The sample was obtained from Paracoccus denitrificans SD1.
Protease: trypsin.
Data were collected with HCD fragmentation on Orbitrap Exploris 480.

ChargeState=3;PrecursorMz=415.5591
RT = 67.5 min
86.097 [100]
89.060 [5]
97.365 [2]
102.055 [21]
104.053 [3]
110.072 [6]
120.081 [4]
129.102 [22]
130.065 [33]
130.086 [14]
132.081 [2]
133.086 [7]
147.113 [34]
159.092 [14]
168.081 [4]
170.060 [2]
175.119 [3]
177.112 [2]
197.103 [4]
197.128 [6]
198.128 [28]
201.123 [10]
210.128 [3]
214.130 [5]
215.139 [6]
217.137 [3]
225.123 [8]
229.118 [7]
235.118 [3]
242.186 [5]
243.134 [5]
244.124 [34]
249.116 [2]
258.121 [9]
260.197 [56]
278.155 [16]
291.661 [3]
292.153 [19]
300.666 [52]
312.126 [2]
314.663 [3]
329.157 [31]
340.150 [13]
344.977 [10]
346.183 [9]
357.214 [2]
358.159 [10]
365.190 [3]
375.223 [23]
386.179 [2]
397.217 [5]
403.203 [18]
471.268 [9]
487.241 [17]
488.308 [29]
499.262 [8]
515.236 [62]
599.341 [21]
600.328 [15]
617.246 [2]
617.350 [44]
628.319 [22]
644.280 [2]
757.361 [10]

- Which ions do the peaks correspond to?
  147.113: y1 | 260.197: y2 | 375.223: y3 | 488.308: y4 | 617.350: y5 | 214.130: b2 | 329.157: b3 | 515.236: b4 | 258.121: b4^2+ | 628.319: b5 | 314.663: b5^2+ | 757.361: b6 | 129.102: y1-H2O | 130.086: y1-NH3 | 242.186: y2-H2O | 357.214: y3-H2O | 599.341: y5-H2O | 600.328: y5-NH3 | 300.666: y5-NH3^2+ | 197.103: b2-NH3 | 312.126: b3-NH3 | 249.116: b4-H2O^2+ | 487.241: a4 | 201.123: int(LD-CO) | 215.139: int(LE-CO) | 225.123: int(LE-H2O) | 229.118: int(LD) | 243.134: int(LE) | 340.150: int(ELD-H2O) | 358.159: int(ELD) | 86.097: immonium L/I | 102.055: immonium E | 159.092: immonium W

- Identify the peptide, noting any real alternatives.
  {"GRDWLELDLK": "99%"}